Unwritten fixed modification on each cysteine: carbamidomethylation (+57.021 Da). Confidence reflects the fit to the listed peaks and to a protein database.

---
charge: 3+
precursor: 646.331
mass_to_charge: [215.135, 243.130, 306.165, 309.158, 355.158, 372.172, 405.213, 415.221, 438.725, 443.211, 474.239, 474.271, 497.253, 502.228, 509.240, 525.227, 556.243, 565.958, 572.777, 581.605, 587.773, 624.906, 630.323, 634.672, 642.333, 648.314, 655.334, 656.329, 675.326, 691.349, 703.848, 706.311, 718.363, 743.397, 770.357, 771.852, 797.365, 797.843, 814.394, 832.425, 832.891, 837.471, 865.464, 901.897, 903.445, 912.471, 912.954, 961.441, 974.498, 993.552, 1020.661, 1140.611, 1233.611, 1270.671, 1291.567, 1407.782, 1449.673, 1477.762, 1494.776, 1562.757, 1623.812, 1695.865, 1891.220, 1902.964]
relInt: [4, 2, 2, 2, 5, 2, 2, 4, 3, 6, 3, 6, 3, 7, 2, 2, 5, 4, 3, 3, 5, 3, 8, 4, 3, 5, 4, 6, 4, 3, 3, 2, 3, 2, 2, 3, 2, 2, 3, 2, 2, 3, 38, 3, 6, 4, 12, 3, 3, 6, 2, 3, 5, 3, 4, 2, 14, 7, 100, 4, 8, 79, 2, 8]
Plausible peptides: {"LEAEPQEFKPIGTAHNR": "99%"}
Modifications: none | Elemental formula: C85H133N25O27 | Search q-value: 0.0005 | Protein match: PDZ and LIM domain protein 3 (Pdlim3, O70209) | Organism: Mus musculus | Neutral mass: 1935.971 Da | Specificity: one end was not made by the enzyme | Residues whose order the peaks leave open: L1-E2, P5-E7, P10-I11, G12-T13, A14-R17
Explained peaks: y4 at 497.253; y6 at 655.334; y8 at 865.464; y9 at 993.552; y10 at 1140.611; y13 at 1494.776; y14 at 1623.812; b2 at 243.130; b4 at 443.211; b7 at 797.365; y13-NH3 at 1477.762; y16-H2O++ at 903.445; a2 at 215.135; internal EPQ at 355.158; internal EFK at 405.213; internal PQEF at 502.228; internal PQEFK at 630.323

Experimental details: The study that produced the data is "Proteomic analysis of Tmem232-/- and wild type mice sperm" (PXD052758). The sample derives from Mus musculus. Sample details: material: sperm from caudal epididymis; time: 8 weeks old; multiplexed genotypes: Tmem232 knockout and wild type. The proteins had been digested by trypsin. Source instrument: timsTOF Pro. Multiply charged fragments may be listed at their singly charged m/z, since the data were charge-deconvoluted.